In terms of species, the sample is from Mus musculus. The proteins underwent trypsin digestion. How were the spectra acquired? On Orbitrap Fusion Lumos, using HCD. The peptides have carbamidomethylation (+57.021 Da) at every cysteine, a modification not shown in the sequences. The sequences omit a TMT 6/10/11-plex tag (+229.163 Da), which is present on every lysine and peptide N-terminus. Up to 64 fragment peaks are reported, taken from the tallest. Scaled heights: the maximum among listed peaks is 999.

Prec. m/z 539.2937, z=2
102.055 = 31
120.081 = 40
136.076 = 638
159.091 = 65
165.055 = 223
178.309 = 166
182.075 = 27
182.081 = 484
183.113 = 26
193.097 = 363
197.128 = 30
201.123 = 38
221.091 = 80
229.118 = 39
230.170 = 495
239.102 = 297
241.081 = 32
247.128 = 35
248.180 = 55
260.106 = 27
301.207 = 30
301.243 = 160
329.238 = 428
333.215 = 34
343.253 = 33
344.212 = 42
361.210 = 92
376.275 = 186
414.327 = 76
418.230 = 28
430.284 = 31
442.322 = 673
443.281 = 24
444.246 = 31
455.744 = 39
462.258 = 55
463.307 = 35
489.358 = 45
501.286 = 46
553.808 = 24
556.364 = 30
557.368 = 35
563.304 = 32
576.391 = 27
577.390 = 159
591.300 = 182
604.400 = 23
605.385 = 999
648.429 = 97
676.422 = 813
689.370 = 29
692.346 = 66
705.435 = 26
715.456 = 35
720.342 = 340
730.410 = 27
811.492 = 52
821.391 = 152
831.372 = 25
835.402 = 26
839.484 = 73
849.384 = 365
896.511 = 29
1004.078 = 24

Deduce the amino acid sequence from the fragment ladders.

The uncharged mass of the precursor at m/z 539.2937 (2+) is 1076.573 Da.

From a start of one proton (1.007), the b ions read from the N-terminal end:
b1 329.238: +328.231 = V with the terminal +229.16
b2 442.322: +113.084 = L/I
b3 605.385: +163.063 = Y
b4 676.422: +71.037 = A
b5 839.484: +163.062 = Y
b6 896.511: +57.027 = G
Last b ion to MH+ minus water: 163.06 = Y

The peptide in the match is VLYAYGY, at 1076.575 Da by calculation. The masses do not tell L from I, so that choice is not read from the ladders.

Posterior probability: 98%
Identified fragments: y1 182.081 | y2 239.102 | b1 329.238 | b2 442.322 | b3 605.385 | b4 676.422 | b5 839.484 | b6 896.511 | y2-H2O 221.091 | a1 301.243 | a2 414.327 | a3 577.390 | a4 648.429 | a5 811.492 | immonium Y 136.076 | cleaved tag 230.170